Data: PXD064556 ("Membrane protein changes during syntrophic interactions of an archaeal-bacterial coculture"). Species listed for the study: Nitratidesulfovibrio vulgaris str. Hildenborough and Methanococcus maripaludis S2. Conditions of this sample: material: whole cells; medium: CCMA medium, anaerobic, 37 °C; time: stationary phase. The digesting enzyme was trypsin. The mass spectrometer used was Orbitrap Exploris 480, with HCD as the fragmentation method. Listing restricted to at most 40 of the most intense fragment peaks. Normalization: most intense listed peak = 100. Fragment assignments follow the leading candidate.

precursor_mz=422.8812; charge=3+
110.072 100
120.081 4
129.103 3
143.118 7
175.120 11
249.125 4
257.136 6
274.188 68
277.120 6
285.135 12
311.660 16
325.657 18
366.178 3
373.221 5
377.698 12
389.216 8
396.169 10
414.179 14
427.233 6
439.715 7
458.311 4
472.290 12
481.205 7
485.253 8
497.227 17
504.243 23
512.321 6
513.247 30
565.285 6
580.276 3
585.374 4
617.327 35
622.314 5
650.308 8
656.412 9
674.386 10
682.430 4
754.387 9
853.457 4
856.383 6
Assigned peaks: 175.120 -> y1 +R, 274.188 -> y2 +V, 389.216 -> y3 +D, 504.243 -> y4 +D, 617.327 -> y5 +L, 754.387 -> y6 +H, 377.698 -> y6²⁺, 853.457 -> y7 +V, 427.233 -> y7²⁺, 565.285 -> y9²⁺ +FE, 285.135 -> b2 +HF, 414.179 -> b3 +E, 513.247 -> b4 +V, 650.308 -> b5 +H, 325.657 -> b5²⁺, 439.715 -> b7²⁺ +LD, 497.227 -> b8²⁺ +D, 396.169 -> b3-H2O, 485.253 -> a4, 622.314 -> a5, 249.125 -> internal-FE-CO, 277.120 -> internal-FE, 366.178 -> internal-EVH, 481.205 -> internal-HLDD, 110.072 -> imm H, 120.081 -> imm F
Leading candidate: HFEVHLDDVR (prob. 99%)
Molecular formula: C56H83N17O17
Explained intensity: 82%
Cleavages seen: 9 of 9
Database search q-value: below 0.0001
From protein: Malate dehydrogenase (mdh, Q6LZI3)
Taxon: Methanococcus maripaludis
Measured neutral mass: 1265.622 Da
Order taken from the database: none
Another precursor seems to contribute: GKVQVVAIVTPR (3+, m/z 422.94): 373.221 -> y3, 472.290 -> y4, 512.321 -> b5, 585.374 -> y5, 656.412 -> y6, 682.430 -> b7